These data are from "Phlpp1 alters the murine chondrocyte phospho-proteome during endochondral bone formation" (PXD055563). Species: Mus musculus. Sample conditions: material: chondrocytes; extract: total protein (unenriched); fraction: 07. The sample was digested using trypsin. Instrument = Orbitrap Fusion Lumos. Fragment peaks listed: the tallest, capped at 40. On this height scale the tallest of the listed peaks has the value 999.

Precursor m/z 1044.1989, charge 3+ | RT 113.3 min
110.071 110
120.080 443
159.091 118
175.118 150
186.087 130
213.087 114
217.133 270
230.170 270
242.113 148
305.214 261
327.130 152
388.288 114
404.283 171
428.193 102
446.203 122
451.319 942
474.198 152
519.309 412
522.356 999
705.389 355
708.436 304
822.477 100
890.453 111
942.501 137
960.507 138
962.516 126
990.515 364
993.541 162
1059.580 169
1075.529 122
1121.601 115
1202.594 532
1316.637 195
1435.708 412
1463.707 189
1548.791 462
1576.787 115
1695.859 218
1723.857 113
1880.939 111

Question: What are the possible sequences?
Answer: SGPFGQLFRPDNFIFGQTGAGNNWAK(tmtpro)
Probability: 99%
Other possibilities: nothing close

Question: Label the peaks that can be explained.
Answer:
* 120.080 = imm F
* 159.091 = imm W
* 186.087 = int. GQ
* 213.087 = int. PD
* 242.113 = b(3)
* 305.214 = whole tag
* 327.130 = int. PDN
* 428.193 = b(5)-H2O
* 446.203 = b(5)
* 451.319 = y(1)
* 474.198 = int. PDNF
* 522.356 = y(2)
* 708.436 = y(3)
* 822.477 = y(4)
* 962.516 = a(9)
* 990.515 = b(9)
* 993.541 = y(6)
* 1121.601 = y(8)
* 1202.594 = b(11)
* 1316.637 = b(12)
* 1435.708 = a(13)
* 1463.707 = b(13)
* 1548.791 = a(14)
* 1576.787 = b(14)
* 1695.859 = a(15)
* 1723.857 = b(15)